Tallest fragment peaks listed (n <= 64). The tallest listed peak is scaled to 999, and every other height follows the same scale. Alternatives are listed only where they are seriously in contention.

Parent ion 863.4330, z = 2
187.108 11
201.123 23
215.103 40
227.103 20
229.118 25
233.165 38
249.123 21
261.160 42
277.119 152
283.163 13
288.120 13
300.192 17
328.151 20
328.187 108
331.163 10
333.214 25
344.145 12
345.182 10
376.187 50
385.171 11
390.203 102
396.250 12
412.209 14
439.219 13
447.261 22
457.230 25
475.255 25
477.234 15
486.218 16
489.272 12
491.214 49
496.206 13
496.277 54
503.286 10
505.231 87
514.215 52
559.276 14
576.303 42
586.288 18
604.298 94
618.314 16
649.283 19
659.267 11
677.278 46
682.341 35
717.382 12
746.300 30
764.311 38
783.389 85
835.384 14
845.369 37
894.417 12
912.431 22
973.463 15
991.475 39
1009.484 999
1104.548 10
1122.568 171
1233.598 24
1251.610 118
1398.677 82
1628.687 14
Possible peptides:
1) VDIFEIPETGEYSVK - 0.99
PTMs: none; Formula: C79H120N16O27; Monoisotopic mass: 1724.8509 Da; Bonds covered: 10 of 14; Protein: Fatty acid synthase subunit alpha (FAS2, P19097); Residues: 1152-1166; Taxon: Saccharomyces cerevisiae; Order taken from the database: V1-D2, G10-E11, S13-K15
Identified fragments:
* 187.108 = a2
* 201.123 = internal DI-28
* 215.103 = b2
* 227.103 = internal PE
* 229.118 = internal DI
* 233.165 = internal IF-28
* 249.123 = internal FE-28
* 261.160 = internal IF
* 277.119 = internal FE
* 288.120 = internal ETG
* 300.192 = a3
* 328.151 = internal PET
* 328.187 = b3
* 333.214 = y3
* 376.187 = internal DIF
* 385.171 = internal PETG
* 390.203 = internal IFE
* 447.261 = a4
* 475.255 = b4
* 496.277 = y4
* 503.286 = internal IFEI
* 505.231 = internal DIFE
* 514.215 = internal PETGE
* 576.303 = a5
* 586.288 = b5-18
* 604.298 = b5
* 677.278 = internal PETGEY
* 682.341 = y6
* 717.382 = b6
* 783.389 = y7
* 894.417 = y8-18
* 912.431 = y8
* 991.475 = y9-18
* 1009.484 = y9
* 1104.548 = y10-18
* 1122.568 = y10
* 1233.598 = y11-18
* 1251.610 = y11
* 1398.677 = y12

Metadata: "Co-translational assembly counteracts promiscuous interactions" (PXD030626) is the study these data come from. The origin of the sample is Saccharomyces cerevisiae. Sample details: material: affinity pull-down eluate. Protease for the digest: trypsin. Tandem mass spectra were obtained on Orbitrap Fusion Lumos. Multiply charged fragments may be listed at their singly charged m/z, since the data were charge-deconvoluted.